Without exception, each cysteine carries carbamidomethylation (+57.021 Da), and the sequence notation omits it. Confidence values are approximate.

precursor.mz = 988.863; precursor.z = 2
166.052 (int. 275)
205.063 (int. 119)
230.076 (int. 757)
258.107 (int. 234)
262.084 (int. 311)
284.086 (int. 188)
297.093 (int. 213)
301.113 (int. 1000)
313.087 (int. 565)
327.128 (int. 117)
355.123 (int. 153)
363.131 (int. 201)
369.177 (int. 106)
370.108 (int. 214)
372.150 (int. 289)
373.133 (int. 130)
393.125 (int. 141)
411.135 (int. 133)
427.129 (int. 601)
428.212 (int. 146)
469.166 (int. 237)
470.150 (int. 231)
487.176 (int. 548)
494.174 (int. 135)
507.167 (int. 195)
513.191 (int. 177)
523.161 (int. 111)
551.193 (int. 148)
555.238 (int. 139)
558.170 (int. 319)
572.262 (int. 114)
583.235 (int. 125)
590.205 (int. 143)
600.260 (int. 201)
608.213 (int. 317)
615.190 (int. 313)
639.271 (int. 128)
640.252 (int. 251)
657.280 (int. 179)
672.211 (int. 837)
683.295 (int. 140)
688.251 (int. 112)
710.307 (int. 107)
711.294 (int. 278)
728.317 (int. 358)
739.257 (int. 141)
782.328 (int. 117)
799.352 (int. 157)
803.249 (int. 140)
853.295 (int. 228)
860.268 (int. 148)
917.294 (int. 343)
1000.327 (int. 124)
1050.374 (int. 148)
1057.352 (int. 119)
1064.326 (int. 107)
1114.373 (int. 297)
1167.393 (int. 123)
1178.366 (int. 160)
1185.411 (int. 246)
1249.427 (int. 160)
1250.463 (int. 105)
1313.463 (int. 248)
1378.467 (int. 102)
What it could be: {"NDAADLGAAGGM(+15.99)GGMGGMGGMM(+31.99)": "85%", "NDAADLGAAGGM(+15.99)GGMGGMGGM(+31.99)M": "5%"}
Elemental formula: C73H121N23O31S5
Cleavages seen: 18 of 21
Measured neutral mass: 1975.711 Da
Order not shown by the fragments: N1-D2, M21-M22
Peak annotations for the first candidate:
205.063 GM(+15.99) internal
230.076 b2
258.107 DAA internal
262.084 GGM(+15.99) internal
284.086 b3-NH3
301.113 b3
313.087 y2
355.123 b4-NH3
370.108 y3
372.150 b4
373.133 DAAD internal
393.125 M(+15.99)GGM internal
427.129 y4
469.166 b5-H2O
470.150 b5-NH3
487.176 b5
558.170 y5
572.262 a6
583.235 b6-NH3
600.260 b6
615.190 y6
639.271 b7-H2O
640.252 b7-NH3
657.280 b7
672.211 y7
710.307 b8-H2O
711.294 b8-NH3
728.317 b8
782.328 b9-NH3
799.352 b9
803.249 y8
860.268 y9
917.294 y10
1000.327 y11-CH4SO
1057.352 y12-CH4SO
1064.326 y11
1114.373 y13-CH4SO
1178.366 y13
1185.411 y14-CH4SO
1313.463 y16-CH4SO

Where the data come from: The enzyme used for digestion was trypsin. These are HCD spectra acquired on Orbitrap Fusion Lumos.